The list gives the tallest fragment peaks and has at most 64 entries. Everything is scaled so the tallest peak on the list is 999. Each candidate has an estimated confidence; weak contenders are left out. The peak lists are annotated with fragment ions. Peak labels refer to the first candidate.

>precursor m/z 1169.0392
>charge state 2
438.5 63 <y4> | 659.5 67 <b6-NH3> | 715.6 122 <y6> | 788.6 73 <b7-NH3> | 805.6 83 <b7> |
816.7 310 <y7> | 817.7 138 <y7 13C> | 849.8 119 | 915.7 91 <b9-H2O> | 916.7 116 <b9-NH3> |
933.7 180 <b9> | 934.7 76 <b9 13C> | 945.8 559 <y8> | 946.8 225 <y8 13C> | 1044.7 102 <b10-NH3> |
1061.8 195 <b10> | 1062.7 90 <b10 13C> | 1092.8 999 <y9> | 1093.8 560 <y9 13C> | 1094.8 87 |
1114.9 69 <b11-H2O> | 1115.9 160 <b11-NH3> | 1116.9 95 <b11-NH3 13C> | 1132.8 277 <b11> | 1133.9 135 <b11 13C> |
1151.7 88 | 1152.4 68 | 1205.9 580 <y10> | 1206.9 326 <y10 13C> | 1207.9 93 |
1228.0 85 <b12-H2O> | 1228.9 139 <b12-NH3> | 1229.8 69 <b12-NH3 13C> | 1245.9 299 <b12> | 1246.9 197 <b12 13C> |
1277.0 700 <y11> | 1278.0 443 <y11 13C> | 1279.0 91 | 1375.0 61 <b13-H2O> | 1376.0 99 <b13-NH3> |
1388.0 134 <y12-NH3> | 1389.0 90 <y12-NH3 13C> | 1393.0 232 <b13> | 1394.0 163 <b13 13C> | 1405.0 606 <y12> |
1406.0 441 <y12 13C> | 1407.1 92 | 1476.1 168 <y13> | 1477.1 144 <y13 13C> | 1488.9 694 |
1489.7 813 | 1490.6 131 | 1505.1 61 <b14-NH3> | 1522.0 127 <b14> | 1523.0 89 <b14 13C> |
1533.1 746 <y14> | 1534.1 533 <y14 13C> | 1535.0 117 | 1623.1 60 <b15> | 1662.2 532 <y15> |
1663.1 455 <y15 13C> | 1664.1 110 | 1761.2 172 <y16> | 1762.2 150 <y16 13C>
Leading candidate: GFENEVEGAQALFETNYYGAK
Assignment confidence: 99%
PTMs: none | Elemental formula: C105H149N25O36 | Precursor error: +1.8 ppm | Bond coverage: 12 of 20 | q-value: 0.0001 | Measured neutral mass: 2336.064 Da | Order taken from the database: G1-E5, N16-Y17, Y18-K21

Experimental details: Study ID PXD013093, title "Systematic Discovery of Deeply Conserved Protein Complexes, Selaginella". Taxon: Selaginella moellendorffii. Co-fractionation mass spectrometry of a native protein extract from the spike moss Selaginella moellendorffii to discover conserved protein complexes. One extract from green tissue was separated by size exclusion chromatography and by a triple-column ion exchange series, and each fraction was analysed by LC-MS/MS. Protease: trypsin. Spectrometer: Orbitrap Fusion Lumos. Expect fragment mass errors of up to 0.5 m/z.